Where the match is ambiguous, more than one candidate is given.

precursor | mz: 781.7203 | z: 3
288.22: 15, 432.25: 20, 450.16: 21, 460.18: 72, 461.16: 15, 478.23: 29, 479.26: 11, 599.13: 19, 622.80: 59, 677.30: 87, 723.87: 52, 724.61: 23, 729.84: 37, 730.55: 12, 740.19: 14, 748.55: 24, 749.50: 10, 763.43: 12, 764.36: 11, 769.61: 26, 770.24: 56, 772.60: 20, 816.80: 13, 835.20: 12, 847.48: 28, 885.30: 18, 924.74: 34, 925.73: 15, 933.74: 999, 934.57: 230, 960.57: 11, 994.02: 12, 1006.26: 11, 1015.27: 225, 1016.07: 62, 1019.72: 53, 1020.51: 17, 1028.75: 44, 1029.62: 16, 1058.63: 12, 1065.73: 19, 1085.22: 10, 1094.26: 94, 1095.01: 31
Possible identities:
- GVGTYPTINDEVHIVTEDDLR | firm, 99%
Mods: none; Observed mass: 2342.139 Da; Residues whose order the peaks leave open: G1-V2, G3-T4, P6-I14, T16-D19, L20-R21
Fragment matches: {"460.18": "b5-18", "461.16": "b5-18+i", "478.23": "b5", "479.26": "b5+i", "622.80": "y16^3", "677.30": "y17^3", "729.84": "y19^3", "748.55": "y6", "749.50": "y6+i", "847.48": "y7", "924.74": "y16-18^2", "933.74": "y16^2", "1015.27": "y17^2", "1019.72": "b19-18^2", "1028.75": "b19^2", "1094.26": "y19^2"}

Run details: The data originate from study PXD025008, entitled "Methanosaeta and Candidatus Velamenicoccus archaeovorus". Experimental condition: run type: fraction series; organism: Methanosaeta and Candidatus Velamenicoccus archaeovorus (enrichment culture); material: cells; medium: methanogenic medium with limonene as carbon source; extract: 10 000 S pellet (10kS cells); fraction: gel slice 04. Digestion was done with trypsin. Fragmentation was carried out by CID, with LTQ Orbitrap Velos as the instrument. Fragment masses are of low resolution, good to about 0.5 m/z.